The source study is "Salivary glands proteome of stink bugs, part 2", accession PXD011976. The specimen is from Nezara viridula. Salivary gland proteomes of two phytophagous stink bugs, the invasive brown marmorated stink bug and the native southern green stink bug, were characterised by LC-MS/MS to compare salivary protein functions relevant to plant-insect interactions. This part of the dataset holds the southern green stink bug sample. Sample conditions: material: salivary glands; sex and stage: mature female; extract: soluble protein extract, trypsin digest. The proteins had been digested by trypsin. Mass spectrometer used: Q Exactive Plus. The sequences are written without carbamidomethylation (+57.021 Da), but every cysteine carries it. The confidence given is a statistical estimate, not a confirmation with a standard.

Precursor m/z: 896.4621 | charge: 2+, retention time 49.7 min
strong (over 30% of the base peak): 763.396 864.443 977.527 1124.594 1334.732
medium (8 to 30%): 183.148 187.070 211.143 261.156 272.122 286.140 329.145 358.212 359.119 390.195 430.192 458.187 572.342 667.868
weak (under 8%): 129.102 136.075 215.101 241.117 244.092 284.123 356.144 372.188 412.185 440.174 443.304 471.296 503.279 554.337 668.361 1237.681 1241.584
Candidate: GDVGEPLFLTPYIEGGK
How sure: very strong, 99%
Elemental formula: C83H126N18O26 | Precursor error: +0.3 ppm | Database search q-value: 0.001 | Precursor neutral mass: 1790.910 Da
Peak assignments:
ion	m/z
y3 +GGK	261.156
y4 +E	390.195
y5 +I	503.279
y7 +PY	763.396
y8 +T	864.443
y9 +L	977.527
y10 +F	1124.594
y11 +L	1237.681
y12 +P	1334.732
y12^2	667.868
b3 +GDV	272.122
b4 +G	329.145
b5 +E	458.187
y1-H2O	129.102
y4-H2O	372.188
b5-H2O	440.174
a5	430.192
PL-CO internal	183.148
GE internal	187.070
PL internal	211.143
DV internal	215.101
EGG internal	244.092
GEP internal	284.123
VGE internal	286.140
PLF internal	358.212
PLFL internal	471.296
PLFLT internal	572.342
imm Y	136.075